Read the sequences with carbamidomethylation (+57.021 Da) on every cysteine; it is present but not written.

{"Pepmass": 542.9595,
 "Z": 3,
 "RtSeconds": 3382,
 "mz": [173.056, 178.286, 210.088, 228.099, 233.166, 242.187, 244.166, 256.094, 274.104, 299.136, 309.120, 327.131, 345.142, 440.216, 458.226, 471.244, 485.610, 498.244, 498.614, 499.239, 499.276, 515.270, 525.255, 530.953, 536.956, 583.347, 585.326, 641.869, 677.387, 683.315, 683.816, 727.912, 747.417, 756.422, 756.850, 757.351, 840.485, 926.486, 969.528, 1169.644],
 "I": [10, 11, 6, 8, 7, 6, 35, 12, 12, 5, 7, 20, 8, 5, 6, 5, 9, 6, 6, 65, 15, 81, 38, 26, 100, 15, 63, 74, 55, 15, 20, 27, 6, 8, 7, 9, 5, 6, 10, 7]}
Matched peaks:
244.166 → y2
583.347 → y5
840.485 → y7
969.528 → y8
1169.644 → y10
585.326 → y10^2+
641.869 → y11^2+
677.387 → y12^2+
727.912 → y13^2+
485.610 → y13^3+
756.422 → y14^2+
173.056 → b2
274.104 → b3
345.142 → b4
458.226 → b5
747.417 → y14-H2O^2+
256.094 → b3-H2O
327.131 → b4-H2O
440.216 → b5-H2O
536.956 → parent-H2O^3+
Plausible peptides:
  N[Deamidated]GTAISLEEKPLEPK | 99%
Modified residues: deamidation on N1
Molecular formula: C71H119N17O26
Monoisotopic mass: 1625.8512 Da
Precursor error: +3.3 ppm
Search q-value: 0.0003
Observed mass: 1625.857 Da
Residues the ladder does not order: S6-L7, E9-K10, P11-E13, P14-K15

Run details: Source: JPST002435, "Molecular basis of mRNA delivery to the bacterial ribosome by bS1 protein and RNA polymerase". Sample organism: Escherichia coli. The sample: fraction: peptide SEC fraction 10. Protease for the digest: trypsin. The instrument in this experiment was Orbitrap Fusion Lumos; ions were fragmented by HCD.